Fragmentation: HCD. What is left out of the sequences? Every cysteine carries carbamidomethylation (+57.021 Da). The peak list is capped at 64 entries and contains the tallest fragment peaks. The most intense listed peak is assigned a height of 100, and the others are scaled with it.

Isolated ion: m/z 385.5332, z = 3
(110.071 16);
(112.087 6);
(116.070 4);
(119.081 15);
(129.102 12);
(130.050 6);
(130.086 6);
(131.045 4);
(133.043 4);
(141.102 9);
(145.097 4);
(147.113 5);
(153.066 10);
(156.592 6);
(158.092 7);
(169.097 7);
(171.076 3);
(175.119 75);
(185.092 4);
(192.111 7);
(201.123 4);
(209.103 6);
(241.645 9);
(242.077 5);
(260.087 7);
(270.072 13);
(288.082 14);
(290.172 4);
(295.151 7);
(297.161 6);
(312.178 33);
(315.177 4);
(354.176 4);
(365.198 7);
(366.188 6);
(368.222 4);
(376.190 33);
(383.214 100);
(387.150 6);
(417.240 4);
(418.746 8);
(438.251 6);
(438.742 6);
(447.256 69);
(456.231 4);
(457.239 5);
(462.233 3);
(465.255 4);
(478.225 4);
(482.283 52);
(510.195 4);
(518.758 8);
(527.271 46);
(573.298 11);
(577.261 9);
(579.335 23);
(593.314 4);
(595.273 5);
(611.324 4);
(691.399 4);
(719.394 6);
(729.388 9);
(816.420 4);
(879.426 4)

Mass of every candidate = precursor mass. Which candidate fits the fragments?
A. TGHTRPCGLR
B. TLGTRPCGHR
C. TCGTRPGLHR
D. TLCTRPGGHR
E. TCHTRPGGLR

Answer: C
Matched b and y ions per candidate: 2 for A, 4 for B, 11 for C, 4 for D and 3 for E.

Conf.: very strong
Assigned peaks:
m/z 175.119: y1
m/z 312.178: y2
m/z 156.592: y2++
m/z 482.283: y4
m/z 241.645: y4++
m/z 579.335: y5
m/z 290.172: y5++
m/z 368.222: y6++
m/z 418.746: y7++
m/z 447.256: y8++
m/z 527.271: y9++
m/z 158.092: y1-NH3
m/z 295.151: y2-NH3
m/z 465.255: y4-NH3
m/z 438.251: y8-H2O++
m/z 438.742: y8-NH3++
m/z 518.758: y9-NH3++
m/z 315.177: GTR internal
m/z 110.071: immonium H
m/z 112.087: immonium R-NH3
m/z 133.043: immonium C(cam)